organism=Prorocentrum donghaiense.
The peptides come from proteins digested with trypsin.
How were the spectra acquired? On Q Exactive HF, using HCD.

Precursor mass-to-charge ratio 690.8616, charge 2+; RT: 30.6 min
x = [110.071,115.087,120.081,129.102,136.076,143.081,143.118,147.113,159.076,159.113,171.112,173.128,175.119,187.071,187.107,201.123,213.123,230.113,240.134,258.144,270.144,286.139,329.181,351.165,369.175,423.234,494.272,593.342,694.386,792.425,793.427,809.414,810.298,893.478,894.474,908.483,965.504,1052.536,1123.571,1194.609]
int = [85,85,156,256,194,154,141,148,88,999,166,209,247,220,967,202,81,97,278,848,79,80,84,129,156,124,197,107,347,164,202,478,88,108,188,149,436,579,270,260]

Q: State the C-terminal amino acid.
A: Arginine [R].

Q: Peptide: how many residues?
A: The peptide has 14 residues.

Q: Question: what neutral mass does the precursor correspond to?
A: 1379.709 Da, i.e. (m/z − 1.00728) × 2.

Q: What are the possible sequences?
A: SVAASGVDTVATFR
ID confidence: 99%

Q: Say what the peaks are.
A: 115.087 AA-CO internal; 120.081 imm. F; 143.081 AA internal; 143.118 VA-CO internal; 159.076 AS internal; 159.113 a2; 171.112 VA internal; 173.128 TV-CO internal; 175.119 y1; 187.107 b2; 201.123 TV internal; 230.113 AAS internal; 240.134 b3-H2O; 258.144 b3; 329.181 b4; 423.234 y3; 494.272 y4; 593.342 y5; 694.386 y6; 809.414 y7; 908.483 y8; 965.504 y9; 1052.536 y10; 1123.571 y11; 1194.609 y12

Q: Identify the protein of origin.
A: Uncharacterized protein (PCOR1329_LOCUS60695, A0ABN9VS19, Prorocentrum cordatum), residues 552 to 565.

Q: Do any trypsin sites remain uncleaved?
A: None were missed.